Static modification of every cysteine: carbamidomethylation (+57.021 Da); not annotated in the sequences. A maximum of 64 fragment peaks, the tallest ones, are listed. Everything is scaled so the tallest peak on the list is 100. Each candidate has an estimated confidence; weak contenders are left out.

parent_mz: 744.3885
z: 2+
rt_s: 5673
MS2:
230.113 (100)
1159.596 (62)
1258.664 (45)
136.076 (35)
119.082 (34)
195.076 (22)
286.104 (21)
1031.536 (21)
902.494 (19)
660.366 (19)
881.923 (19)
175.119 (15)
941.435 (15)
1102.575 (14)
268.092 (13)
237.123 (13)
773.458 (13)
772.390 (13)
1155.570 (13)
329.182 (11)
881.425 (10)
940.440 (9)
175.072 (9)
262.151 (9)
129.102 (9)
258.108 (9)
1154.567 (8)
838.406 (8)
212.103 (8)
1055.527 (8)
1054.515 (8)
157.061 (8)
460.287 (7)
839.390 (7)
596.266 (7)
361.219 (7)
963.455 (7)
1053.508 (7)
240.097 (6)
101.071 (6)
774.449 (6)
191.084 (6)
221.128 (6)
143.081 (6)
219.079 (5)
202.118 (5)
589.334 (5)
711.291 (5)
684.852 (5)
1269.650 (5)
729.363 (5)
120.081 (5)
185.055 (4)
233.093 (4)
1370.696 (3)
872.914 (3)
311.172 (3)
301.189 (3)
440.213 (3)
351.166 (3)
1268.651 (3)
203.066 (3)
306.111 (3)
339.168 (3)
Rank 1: TQVGAEEIAEVVSR
Conf.: 0.99
Could also be: none in contention
Calculated mass: 1486.7627 Da | Precursor error: -0.2 ppm | Share of listed intensity explained: 50% | Bond coverage: 12 of 13 | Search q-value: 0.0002 | Order not fixed by the main ion series: T1-Q2
What each peak is:
ion	m/z
immonium Q	101.071
y1	175.119
a2	202.118
b2-H2O	212.103
b2	230.113
int GAE-H2O	240.097
int GAE	258.108
y2	262.151
a3	301.189
b3-H2O	311.172
b3	329.182
y3	361.219
b5-NH3	440.213
y4	460.287
y5	589.334
y6	660.366
y7	773.458
y8	902.494
y9	1031.536
y10	1102.575
y11	1159.596
y12	1258.664

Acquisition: Digestion was done with trypsin. Instrument: Q Exactive HF, HCD.